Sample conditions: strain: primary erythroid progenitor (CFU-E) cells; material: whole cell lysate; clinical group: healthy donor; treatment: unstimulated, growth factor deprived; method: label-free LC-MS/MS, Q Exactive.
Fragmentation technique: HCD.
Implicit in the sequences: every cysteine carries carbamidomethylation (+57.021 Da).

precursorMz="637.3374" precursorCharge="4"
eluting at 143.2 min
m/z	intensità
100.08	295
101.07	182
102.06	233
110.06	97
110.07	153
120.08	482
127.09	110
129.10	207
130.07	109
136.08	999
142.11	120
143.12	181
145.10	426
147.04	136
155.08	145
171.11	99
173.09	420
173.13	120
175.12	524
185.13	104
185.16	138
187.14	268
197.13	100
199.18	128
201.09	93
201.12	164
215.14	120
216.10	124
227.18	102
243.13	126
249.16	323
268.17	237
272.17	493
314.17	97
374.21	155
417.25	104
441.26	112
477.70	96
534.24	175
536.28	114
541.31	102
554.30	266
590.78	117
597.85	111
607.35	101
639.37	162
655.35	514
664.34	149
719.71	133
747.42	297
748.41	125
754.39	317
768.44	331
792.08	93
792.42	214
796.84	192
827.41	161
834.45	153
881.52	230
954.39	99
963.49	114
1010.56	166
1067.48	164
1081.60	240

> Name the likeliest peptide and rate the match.
ATLSQEQHSQELLAELLTHLER
Chance of being right: 0.99

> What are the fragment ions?
175.12 -> y1, 655.35 -> y5, 145.10 -> a2, 173.09 -> b2, 768.44 -> y6, 754.39 -> y19^3, 554.30 -> y4, 1081.60 -> y9, 268.17 -> b3-H2O, 102.06 -> E immonium, 881.52 -> y7, 792.42 -> y20^3 13C, 101.07 -> Q immonium, 1010.56 -> y8, 110.07 -> H immonium, 155.08 -> b2-H2O, 536.28 -> y4-H2O, 441.26 -> y7^2, 597.85 -> y10^2, 417.25 -> y3, 541.31 -> y9^2, 314.17 -> int(LAE), 792.08 -> y20^3

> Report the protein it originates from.
FAST kinase domain-containing protein 4 (TBRG4, Q969Z0), residues 192 to 213.